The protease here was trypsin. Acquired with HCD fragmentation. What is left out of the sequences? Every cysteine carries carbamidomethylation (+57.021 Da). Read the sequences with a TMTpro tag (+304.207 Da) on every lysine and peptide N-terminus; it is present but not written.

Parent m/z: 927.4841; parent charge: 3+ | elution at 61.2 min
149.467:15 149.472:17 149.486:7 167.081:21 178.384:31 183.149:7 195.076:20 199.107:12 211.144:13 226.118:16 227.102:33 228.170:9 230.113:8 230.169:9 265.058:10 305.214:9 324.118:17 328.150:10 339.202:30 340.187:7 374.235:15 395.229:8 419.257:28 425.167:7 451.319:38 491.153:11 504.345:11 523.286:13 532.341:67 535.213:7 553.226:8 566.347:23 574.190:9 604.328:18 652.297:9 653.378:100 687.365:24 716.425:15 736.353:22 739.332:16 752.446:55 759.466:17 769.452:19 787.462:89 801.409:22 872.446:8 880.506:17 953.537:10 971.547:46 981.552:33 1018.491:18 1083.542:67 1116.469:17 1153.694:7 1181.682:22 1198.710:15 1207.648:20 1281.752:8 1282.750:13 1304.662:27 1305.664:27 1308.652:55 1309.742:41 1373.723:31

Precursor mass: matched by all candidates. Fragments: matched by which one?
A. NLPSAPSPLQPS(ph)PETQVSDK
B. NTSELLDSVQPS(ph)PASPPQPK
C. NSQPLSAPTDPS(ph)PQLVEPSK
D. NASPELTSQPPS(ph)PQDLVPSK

A fits best. Matched b and y ions: 16 for A, 3 for B, 2 for C and 2 for D.

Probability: 99%
Annotated peaks: 183.149 is internal LP-CO, 199.107 is internal PE-CO, 211.144 is internal LP, 226.118 is internal QP, 227.102 is internal PE, 230.113 is internal TQ, 265.058 is internal PS(ph), 305.214 is tag ion, 328.150 is internal PET, 339.202 is internal PLQ, 395.229 is internal PSPL, 419.257 is b1, 451.319 is y1, 491.153 is internal PS(ph)PE, 504.345 is a2, 523.286 is internal PSPLQ, 532.341 is b2, 566.347 is y2, 604.328 is y8(2+), 653.378 is y3, 687.365 is y10-H3PO4(2+), 716.425 is b4, 736.353 is y10(2+), 752.446 is y4, 759.466 is a5, 769.452 is b5-H2O, 787.462 is b5, 880.506 is y5, 953.537 is b7-H2O, 971.547 is b7, 981.552 is y6, 1153.694 is a9, 1181.682 is b9, 1207.648 is y8, 1281.752 is a10, 1309.742 is b10, 1373.723 is y10-H3PO4